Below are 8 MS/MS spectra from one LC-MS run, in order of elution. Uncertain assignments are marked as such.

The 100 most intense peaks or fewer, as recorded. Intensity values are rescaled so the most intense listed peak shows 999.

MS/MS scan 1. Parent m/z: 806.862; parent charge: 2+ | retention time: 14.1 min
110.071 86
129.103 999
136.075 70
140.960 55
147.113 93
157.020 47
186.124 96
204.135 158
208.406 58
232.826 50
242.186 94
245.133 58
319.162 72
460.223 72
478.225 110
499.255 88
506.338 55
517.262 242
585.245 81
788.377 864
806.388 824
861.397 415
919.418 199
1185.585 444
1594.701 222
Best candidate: EGKYDTMPSSPTDGK
Confidence: very strong
Chemical formula: C67H105N17O27S
Explained intensity: 55%
Assigned peaks: 147.113 (y1+), 204.135 (y2+), 319.162 (y3+), 517.262 (y5+), 788.377 (y8+), 919.418 (y9+), 478.225 (b4+), 129.103 (y1-H2O+), 186.124 (y2-H2O+), 499.255 (y5-H2O+), 460.223 (b4-H2O+), 136.075 (imm Y)

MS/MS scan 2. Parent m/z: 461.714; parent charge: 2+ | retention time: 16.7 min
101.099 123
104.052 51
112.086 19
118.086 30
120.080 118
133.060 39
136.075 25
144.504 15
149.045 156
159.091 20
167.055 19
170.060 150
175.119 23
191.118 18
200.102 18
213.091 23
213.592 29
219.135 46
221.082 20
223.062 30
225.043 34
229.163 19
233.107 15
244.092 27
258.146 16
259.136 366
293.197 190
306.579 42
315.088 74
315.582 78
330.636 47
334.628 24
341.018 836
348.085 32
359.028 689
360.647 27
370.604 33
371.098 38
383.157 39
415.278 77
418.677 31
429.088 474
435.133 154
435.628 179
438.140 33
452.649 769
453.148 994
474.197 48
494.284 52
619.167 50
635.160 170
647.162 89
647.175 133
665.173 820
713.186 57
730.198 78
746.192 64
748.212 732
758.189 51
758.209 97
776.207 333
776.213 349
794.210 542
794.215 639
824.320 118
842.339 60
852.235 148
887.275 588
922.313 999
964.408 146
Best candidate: unidentified

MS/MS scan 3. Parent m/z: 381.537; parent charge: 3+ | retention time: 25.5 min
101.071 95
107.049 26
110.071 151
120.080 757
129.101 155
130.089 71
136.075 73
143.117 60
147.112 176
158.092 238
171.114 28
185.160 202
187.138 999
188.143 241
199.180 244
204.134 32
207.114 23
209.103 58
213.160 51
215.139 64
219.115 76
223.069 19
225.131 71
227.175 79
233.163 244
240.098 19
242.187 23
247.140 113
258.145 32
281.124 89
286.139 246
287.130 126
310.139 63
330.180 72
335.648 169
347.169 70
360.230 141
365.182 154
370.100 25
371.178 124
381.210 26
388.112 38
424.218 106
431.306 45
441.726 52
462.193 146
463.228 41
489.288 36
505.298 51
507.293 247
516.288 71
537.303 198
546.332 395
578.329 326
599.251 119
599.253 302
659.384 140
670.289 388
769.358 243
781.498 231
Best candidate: FIIVAHDDGR
Confidence: strong
Chemical formula: C51H79N15O15
Explained intensity: 31%
Assigned peaks: 347.169 (y3+), 462.193 (y4+), 599.253 (y5+), 670.289 (y6+), 335.648 (y6++), 769.358 (y7+), 441.726 (y8++), 158.092 (y1-NH3+), 233.163 (a2+), 110.071 (imm H), 120.080 (imm F)

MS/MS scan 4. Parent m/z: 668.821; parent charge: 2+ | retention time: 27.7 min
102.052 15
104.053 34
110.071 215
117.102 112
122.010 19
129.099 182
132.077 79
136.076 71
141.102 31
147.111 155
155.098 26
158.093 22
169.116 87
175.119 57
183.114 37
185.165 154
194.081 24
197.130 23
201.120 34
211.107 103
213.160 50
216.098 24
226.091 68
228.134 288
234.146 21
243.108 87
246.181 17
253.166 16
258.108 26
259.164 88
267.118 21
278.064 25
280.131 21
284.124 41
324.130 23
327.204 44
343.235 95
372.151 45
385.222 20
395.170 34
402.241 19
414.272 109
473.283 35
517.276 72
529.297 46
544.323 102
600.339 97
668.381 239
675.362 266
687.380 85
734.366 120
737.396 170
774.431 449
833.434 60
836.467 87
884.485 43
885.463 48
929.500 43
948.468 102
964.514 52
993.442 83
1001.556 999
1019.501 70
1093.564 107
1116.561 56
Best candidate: YGPADVADATAASK
Confidence: strong
Chemical formula: C57H89N15O22
Explained intensity: 11%
Assigned peaks: 147.111 (y1+), 234.146 (y2+), 734.366 (y8+), 833.434 (y9+), 948.468 (y10+), 1019.501 (y11+), 1116.561 (y12+), 136.076 (imm Y)

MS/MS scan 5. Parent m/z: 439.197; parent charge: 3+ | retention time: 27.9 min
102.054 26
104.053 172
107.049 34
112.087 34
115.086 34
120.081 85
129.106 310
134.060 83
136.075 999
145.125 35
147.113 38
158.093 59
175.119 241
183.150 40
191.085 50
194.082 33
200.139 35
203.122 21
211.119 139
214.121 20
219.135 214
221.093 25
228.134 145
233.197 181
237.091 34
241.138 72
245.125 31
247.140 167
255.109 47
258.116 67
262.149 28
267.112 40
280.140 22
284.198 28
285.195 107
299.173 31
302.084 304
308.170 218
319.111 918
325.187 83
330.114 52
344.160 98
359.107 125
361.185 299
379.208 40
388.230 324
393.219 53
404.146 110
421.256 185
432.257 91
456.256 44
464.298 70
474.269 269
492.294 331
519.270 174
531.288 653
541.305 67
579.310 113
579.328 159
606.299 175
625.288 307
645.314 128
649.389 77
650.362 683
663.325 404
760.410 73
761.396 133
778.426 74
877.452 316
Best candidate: not identified
A peptide near this m/z would explain some peaks: HAVLAYGSMVNR (3+, m/z 439.89): 175.119 (y1+), 308.170 (b3+), 388.230 (y3+), 421.256 (b4+), 492.294 (b5+), 519.270 (y4+), 606.299 (y5+), 663.325 (y6+)

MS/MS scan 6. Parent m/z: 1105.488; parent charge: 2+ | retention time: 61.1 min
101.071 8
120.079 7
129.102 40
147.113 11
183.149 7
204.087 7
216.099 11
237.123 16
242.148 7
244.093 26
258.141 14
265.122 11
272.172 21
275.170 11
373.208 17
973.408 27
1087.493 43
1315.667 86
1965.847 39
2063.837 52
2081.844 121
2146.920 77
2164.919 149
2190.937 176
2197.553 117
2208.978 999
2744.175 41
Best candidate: none found

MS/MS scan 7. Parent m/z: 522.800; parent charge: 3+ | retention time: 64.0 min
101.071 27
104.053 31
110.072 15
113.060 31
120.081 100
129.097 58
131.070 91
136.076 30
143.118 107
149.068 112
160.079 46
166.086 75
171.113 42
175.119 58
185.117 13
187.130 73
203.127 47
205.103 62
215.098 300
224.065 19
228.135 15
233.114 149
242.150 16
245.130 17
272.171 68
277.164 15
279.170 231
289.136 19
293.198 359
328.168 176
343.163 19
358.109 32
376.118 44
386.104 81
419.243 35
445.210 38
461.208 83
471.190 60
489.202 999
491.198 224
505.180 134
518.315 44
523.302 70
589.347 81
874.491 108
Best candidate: no confident match

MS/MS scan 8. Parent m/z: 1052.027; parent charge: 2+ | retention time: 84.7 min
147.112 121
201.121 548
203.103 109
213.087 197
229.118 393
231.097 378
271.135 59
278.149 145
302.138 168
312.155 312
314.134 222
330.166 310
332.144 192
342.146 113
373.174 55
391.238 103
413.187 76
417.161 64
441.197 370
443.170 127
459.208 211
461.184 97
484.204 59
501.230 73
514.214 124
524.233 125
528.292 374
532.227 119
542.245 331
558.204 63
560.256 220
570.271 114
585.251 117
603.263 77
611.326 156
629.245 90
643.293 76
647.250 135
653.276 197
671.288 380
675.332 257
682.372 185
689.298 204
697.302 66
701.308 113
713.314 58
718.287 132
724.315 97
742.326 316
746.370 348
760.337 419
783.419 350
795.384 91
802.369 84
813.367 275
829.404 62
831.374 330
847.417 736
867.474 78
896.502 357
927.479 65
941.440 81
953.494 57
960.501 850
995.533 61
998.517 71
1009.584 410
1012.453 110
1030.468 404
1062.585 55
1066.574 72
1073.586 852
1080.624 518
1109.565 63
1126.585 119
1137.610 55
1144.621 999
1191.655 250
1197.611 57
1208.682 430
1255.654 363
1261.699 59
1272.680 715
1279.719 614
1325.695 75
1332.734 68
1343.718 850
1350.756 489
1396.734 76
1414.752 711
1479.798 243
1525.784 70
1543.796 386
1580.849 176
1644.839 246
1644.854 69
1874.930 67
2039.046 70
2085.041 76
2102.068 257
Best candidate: DITETEAAQALLTAM[Oxidation]HLMK
Confidence: very strong
Chemical formula: C89H151N23O31S2
Explained intensity: 80%
Assigned peaks: 147.112 (y1+), 391.238 (y3+), 528.292 (y4+), 675.332 (y5+), 746.370 (y6+), 847.417 (y7+), 960.501 (y8+), 1073.586 (y9+), 1144.621 (y10+), 1272.680 (y11+), 1343.718 (y12+), 1414.752 (y13+), 1543.796 (y14+), 1644.839 (y15+), 1874.930 (y17+), 229.118 (b2+), 330.166 (b3+), 459.208 (b4+), 560.256 (b5+), 689.298 (b6+), 760.337 (b7+), 831.374 (b8+), 1030.468 (b10+), 682.372 (y6-CH4SO+), 783.419 (y7-CH4SO+), 829.404 (y7-H2O+), 896.502 (y8-CH4SO+), 1009.584 (y9-CH4SO+), 1080.624 (y10-CH4SO+), 1208.682 (y11-CH4SO+), 1255.654 (y11-NH3+), 1279.719 (y12-CH4SO+), 1325.695 (y12-H2O+), 1350.756 (y13-CH4SO+), 1396.734 (y13-H2O+), 1479.798 (y14-CH4SO+), 1525.784 (y14-H2O+), 1580.849 (y15-CH4SO+), 312.155 (b3-H2O+), 441.197 (b4-H2O+), 542.245 (b5-H2O+), 671.288 (b6-H2O+), 742.326 (b7-H2O+), 813.367 (b8-H2O+), 1012.453 (b10-H2O+), 201.121 (a2+), 203.103 (internal TE-CO), 213.087 (internal TE-H2O), 231.097 (internal TE), 314.134 (internal TET-H2O), 332.144 (internal TET), 373.174 (internal TEAA), 461.184 (internal TETE)

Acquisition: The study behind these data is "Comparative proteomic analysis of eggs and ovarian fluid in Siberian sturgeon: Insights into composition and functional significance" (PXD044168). Biological source: Acipenser baerii. Comparative proteomic study of eggs and ovarian fluid collected from the same five hormonally stimulated Siberian sturgeon females in the spawning season. The aim was to characterise the protein composition of both materials and identify differentially abundant proteins and their functions. Digestion protease: trypsin. Analysis was carried out on Orbitrap Exploris 480.